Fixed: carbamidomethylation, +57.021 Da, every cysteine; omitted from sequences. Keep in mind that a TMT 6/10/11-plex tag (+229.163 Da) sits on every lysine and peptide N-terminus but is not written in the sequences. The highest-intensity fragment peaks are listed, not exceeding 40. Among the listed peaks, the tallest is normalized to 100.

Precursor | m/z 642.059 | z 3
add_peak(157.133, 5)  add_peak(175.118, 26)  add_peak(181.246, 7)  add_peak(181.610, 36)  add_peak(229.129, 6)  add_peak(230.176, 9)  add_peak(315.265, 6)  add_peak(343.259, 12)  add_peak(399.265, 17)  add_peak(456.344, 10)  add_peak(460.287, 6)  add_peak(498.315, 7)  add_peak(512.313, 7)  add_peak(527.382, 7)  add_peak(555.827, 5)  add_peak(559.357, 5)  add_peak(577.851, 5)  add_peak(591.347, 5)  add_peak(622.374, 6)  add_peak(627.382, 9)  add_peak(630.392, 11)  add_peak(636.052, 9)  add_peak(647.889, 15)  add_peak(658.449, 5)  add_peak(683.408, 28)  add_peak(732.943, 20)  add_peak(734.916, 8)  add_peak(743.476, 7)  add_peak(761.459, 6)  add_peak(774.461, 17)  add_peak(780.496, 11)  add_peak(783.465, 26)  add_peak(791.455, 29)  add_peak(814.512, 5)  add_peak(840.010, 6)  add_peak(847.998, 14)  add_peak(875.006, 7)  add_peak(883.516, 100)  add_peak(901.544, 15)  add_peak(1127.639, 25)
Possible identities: {"LLANRPESALAVTLAR": "almost certain"}
Theoretical neutral mass: 1923.1468 Da; Backbone bonds with an ion: 13 of 15; Protein match: Bifunctional protein PutA (putA, P09546); Protein's organism: Escherichia coli
Fragment matches: 175.118 (y1), 460.287 (y4), 559.357 (y5), 630.392 (y6), 743.476 (y7), 814.512 (y8), 901.544 (y9), 1127.639 (y11), 734.916 (y14^2), 791.455 (y15^2), 343.259 (b1), 456.344 (b2), 527.382 (b3), 399.265 (b5^2), 512.313 (b7^2), 555.827 (b8^2), 591.347 (b9^2), 647.889 (b10^2), 683.408 (b11^2), 732.943 (b12^2), 783.465 (b13^2), 840.010 (b14^2), 229.129 (y2-17), 780.496 (b5-17), 774.461 (b13-18^2), 315.265 (a1), 636.052 (p-18^3)

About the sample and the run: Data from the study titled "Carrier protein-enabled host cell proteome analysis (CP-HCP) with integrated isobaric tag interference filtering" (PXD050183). Sample organism: Escherichia coli. Sample conditions: strain: DH5-alpha; material: cell lysate digest; medium: LB broth. Protease used: trypsin. Fragment spectra were generated by HCD and measured on Orbitrap Fusion.